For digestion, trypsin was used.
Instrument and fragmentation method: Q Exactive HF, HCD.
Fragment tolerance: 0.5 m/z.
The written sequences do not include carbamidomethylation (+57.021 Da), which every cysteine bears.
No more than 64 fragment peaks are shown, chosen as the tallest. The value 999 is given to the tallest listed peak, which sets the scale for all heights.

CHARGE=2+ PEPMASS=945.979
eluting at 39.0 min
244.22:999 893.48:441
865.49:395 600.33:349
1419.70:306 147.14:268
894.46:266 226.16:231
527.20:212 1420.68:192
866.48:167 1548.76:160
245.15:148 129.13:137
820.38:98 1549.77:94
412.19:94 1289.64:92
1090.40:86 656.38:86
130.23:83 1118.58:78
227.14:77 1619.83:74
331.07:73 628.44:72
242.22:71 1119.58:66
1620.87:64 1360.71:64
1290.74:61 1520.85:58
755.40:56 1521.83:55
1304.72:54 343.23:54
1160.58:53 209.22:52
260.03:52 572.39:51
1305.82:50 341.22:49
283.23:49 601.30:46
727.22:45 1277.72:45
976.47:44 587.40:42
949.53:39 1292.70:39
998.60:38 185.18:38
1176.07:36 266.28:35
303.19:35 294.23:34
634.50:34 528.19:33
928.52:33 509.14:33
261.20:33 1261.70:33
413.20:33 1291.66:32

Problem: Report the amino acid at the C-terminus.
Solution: Lysine, K.

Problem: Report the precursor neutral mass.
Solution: The m/z less the proton mass (1.00728), all multiplied by 2, is 1889.943 Da.

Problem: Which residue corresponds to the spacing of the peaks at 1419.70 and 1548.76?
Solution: The gap is 129.06, which matches glutamate (E), residue mass 129.04.

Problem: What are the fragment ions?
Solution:
147.14  y1
244.22  y2
343.23  y3
587.40  y5
998.60  y9
260.03  b3
331.07  b4
600.33  b6
893.48  b9
1118.58  b11
1304.72  b13
1419.70  b14
1548.76  b15
129.13  y1-H2O
226.16  y2-H2O
755.40  y7-H2O
242.22  b3-H2O
303.19  a4
572.39  a6
1619.83  a16
601.30  b6 isotope
894.46  b9 isotope
1119.58  b11 isotope
1305.82  b13 isotope
1420.68  b14 isotope
1549.77  b15 isotope

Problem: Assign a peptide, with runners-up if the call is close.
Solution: GSDALRPPVPQGEDEVPK, firm

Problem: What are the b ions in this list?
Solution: b3, b4, b6, b9, b11, b13, b14 and b15.

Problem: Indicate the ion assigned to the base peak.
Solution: Peak at m/z 244.22, assigned y2: the last 2 residues (PK), charge 1+.